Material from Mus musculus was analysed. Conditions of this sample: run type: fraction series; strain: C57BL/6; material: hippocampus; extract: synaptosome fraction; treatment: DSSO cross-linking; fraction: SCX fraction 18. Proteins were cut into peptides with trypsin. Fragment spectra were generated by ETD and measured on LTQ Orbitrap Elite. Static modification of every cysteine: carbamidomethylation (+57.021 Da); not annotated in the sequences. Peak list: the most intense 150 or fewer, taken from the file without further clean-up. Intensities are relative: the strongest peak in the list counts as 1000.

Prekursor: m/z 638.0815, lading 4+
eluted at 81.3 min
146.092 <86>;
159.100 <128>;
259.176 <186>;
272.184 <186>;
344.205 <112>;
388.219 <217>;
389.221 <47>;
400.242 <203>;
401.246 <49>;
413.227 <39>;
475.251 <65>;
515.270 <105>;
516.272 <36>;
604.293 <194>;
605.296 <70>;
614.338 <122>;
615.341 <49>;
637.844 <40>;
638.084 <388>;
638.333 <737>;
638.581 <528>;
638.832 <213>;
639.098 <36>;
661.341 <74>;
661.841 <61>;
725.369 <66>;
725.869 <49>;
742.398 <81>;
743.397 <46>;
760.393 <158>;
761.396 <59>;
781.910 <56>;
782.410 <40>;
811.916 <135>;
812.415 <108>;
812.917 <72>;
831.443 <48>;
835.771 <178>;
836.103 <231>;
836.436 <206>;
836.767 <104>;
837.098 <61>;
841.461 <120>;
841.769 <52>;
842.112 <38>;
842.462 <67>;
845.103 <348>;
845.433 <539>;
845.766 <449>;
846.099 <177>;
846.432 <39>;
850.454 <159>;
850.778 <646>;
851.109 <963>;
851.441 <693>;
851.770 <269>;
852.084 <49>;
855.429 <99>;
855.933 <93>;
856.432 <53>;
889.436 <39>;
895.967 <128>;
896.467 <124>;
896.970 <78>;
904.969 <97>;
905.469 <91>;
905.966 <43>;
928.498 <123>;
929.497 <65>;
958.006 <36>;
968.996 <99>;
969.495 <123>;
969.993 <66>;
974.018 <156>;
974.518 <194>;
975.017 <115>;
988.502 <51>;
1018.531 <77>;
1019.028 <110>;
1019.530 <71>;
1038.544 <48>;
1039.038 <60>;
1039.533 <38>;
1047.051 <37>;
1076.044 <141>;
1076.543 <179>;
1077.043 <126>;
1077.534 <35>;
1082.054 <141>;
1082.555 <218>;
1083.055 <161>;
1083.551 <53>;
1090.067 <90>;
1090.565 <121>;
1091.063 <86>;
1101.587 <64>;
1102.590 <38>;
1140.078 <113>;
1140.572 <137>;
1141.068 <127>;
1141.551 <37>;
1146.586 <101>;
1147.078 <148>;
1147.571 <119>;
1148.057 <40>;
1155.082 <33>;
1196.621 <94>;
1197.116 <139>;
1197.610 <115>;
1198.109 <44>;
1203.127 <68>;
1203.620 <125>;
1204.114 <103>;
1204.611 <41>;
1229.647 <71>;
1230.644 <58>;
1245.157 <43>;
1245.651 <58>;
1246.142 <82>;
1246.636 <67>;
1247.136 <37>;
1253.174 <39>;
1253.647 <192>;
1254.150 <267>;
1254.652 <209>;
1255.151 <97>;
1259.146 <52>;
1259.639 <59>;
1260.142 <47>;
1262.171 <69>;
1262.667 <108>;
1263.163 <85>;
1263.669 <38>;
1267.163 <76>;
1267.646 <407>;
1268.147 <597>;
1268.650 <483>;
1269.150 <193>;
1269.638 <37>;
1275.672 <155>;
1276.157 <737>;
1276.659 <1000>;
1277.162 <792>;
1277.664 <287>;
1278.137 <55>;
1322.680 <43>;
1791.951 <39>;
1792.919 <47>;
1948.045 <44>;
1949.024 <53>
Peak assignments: prec^4 iso1 at 638.33, prec^4 iso2 at 638.58, prec^4 at 638.08, z18^2 iso1 at 1082.56, c3 at 388.22, prec^4 iso3 at 638.83, z3 at 400.24, c5 at 604.29, z16^2 iso1 at 974.52, c2 at 259.18, z2 at 272.18, c18^2 iso1 at 1076.54, z18^2 iso2 at 1083.06, c6 at 760.39, z16^2 at 974.02, z18^2 at 1082.05, c18^2 at 1076.04, c20^2 iso1 at 1197.12, c19^2 iso1 at 1140.57, c13^2 at 811.92, z1 at 159.10, z15^2 at 895.97, c19^2 iso2 at 1141.07, c18^2 iso2 at 1077.04, z20^2 iso1 at 1203.62, z15^2 iso1 at 896.47, c16^2 iso1 at 969.50, z8 at 928.50, z5 at 614.34, c20^2 iso2 at 1197.61, z16^2 iso2 at 975.02, c19^2 at 1140.08, c17^2 iso1 at 1019.03, c13^2 iso1 at 812.42, z4 at 515.27, z20^2 iso2 at 1204.11, z19^2 at 1146.59, c14^2 at 855.43, c16^2 at 969.00, c15^2 at 904.97, c20^2 at 1196.62, c14^2 iso1 at 855.93, c15^2 iso1 at 905.47, c1 at 146.09, z6 at 742.40, z15^2 iso2 at 896.97, c17^2 at 1018.53, z11^2 at 661.34, c13^2 iso2 at 812.92, c17^2 iso2 at 1019.53, c10 at 1229.65, c5 iso1 at 605.30, z20^2 at 1203.13, c16^2 iso2 at 969.99, z12^2 at 725.37, c4 at 475.25, z8 iso1 at 929.50, c9 at 1101.59, z11^2 iso1 at 661.84, z17^2 iso1 at 1039.04, c6 iso1 at 761.40, c10 iso1 at 1230.64, z13^2 at 781.91, c14^2 iso2 at 856.43, z18^2 iso3 at 1083.55, c8 at 988.50, z5 iso1 at 615.34, z3 iso1 at 401.25, z12^2 iso1 at 725.87, z17^2 at 1038.54, c3 iso1 at 389.22, z6 iso1 at 743.40, c20^2 iso3 at 1198.11, z16+1 at 1948.05, c15^2 iso2 at 905.97, z11+1 at 1322.68, z20^2 iso3 at 1204.61, z13^2 iso1 at 782.41, c7 at 889.44, c9 iso1 at 1102.59, z17^2 iso2 at 1039.53, z4 iso1 at 516.27
Peptide call: QLESEREVLQQQHSVQVDQLR
P(correct): 99%
Modified residues: none; Molecular formula: C106H177N35O38; Calculated monoisotopic mass: 2548.2994 Da; Intensity explained: 42%; Bonds covered: 18 of 20; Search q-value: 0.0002; From protein: NF-kappa-B essential modulator (Ikbkg, O88522); Precursor neutral mass: 2548.297 Da; Residues the ladder does not order: Q11-H13